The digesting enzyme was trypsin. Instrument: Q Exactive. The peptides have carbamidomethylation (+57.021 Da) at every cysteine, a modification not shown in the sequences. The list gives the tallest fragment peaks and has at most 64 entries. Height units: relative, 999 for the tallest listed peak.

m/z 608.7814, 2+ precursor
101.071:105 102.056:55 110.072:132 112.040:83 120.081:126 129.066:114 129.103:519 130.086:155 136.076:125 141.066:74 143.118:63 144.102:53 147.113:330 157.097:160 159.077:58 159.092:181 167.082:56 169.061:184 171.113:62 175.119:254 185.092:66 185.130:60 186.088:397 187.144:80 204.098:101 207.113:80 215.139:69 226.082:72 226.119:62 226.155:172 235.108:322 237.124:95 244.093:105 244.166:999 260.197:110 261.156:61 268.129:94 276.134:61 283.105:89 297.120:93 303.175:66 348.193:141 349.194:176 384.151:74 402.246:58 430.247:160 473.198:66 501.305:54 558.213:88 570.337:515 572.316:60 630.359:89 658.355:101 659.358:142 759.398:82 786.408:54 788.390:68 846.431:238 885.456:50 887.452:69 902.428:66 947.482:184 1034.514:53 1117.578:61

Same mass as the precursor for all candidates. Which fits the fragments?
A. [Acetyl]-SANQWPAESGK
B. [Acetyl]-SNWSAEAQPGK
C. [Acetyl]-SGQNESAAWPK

Choose C, [Acetyl]-SGQNESAAWPK. A count of matched b and y ions gives 2 for A, 2 for B and 8 for C.

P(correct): 99%
Ion assignments: 244.166: y2, 129.103: y1-H2O, 147.113: y1, 169.061: b2-H2O, 159.092: W immonium, 226.155: y2-H2O, 430.247: y3, 130.086: y1-NH3, 659.358: y6, 101.071: Q immonium, 297.120: b3-H2O, 558.213: b5, 788.390: y7, 902.428: y8, 572.316: y5, 159.077: a2, 102.056: a1